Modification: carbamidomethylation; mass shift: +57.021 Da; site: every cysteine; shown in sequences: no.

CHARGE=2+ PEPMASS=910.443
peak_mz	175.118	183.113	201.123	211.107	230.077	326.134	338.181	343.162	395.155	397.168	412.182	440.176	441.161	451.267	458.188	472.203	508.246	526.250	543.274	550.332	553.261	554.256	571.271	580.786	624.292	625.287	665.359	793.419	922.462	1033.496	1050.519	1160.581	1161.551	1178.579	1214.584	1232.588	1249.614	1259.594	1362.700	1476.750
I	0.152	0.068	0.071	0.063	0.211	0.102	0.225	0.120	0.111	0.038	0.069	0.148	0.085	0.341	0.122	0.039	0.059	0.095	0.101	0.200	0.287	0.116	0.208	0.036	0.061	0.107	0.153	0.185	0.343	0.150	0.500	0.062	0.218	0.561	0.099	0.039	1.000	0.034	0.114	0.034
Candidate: EVDNLAQQEQDVLYR (confident, 99%)
Formula: C77H122N22O29; Calculated monoisotopic mass: 1818.8748 Da; Bond coverage: 12 of 14; Protein: E3 ubiquitin-protein ligase Jade-2 (JADE2, Q9NQC1); Residues: 450-464; Species: Homo sapiens; Observed mass: 1818.871 Da
Annotation: 175.118 y1, 338.181 y2, 451.267 y3, 550.332 y4, 665.359 y5, 793.419 y6, 922.462 y7, 1050.519 y8, 1178.579 y9, 1249.614 y10, 1362.700 y11, 1476.750 y12, 458.188 b4, 571.271 b5, 1033.496 y8-17, 1161.551 y9-17, 580.786 y9-18^2, 1232.588 y10-17, 211.107 b2-18, 326.134 b3-18, 440.176 b4-18, 441.161 b4-17, 553.261 b5-18, 624.292 b6-18, 625.287 b6-17, 201.123 a2, 543.274 a5, 230.077 internal-DN, 343.162 internal-DNL, 472.203 internal-EQDV

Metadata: The sample is from Homo sapiens. The fragmentation method was HCD.